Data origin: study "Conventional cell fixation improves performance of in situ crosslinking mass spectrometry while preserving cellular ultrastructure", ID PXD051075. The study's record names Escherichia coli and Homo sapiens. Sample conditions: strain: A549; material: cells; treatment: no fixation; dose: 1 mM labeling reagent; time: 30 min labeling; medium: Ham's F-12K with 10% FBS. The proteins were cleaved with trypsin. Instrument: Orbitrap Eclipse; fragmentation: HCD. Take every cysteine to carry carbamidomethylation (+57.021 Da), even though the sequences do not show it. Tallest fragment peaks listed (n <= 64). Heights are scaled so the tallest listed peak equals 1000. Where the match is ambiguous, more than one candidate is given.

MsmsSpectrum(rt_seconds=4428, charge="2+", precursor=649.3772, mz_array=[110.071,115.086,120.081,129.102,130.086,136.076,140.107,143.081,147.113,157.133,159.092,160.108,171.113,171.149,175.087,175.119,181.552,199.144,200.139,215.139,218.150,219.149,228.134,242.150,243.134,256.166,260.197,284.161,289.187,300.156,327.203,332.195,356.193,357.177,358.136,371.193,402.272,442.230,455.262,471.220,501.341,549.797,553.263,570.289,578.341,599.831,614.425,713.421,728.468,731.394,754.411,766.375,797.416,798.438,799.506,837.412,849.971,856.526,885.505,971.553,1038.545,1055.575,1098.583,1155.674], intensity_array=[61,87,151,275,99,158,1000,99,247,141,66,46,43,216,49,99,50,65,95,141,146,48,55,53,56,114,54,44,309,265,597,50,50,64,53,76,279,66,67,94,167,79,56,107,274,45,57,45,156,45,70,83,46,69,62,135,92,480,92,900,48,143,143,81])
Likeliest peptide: AAK(+56.03)DGANIVIAAK
Reliability: 90%
Modifications: propionylation on K3
Chemical formula: C57H100N16O18
Theoretical neutral mass: 1296.7402 Da
Precursor mass error: -0.2 ppm
Cleavages seen: 11 of 12
Protein: Hydroxysteroid dehydrogenase-like protein 2 (HSDL2, Q6YN16)
Residues: 30-42
Species: Homo sapiens
Assignments: 971.553 is y10 | 327.203 is b3 | 856.526 is y9 | 289.187 is y3 | 402.272 is y4 | 129.102 is y1-18 | 578.341 is y11(2+) | 300.156 is internal K(+56.03)D | 147.113 is y1 | 501.341 is y5 | 728.468 is y7 | 218.150 is y2 | 256.166 is internal AK(+56.03) | 570.289 is b6 | 130.086 is y1-17 | 143.081 is b2 | 200.139 is y2-18 | 115.086 is a2 | 1155.674 is y11 | 371.193 is internal AK(+56.03)D | 442.230 is b4 | 357.177 is internal K(+56.03)DG | 799.506 is y8 | 614.425 is y6 | 553.263 is b6-17 | 228.134 is internal NI | 358.136 is internal DGAN | 356.193 is internal GANI | 797.416 is b8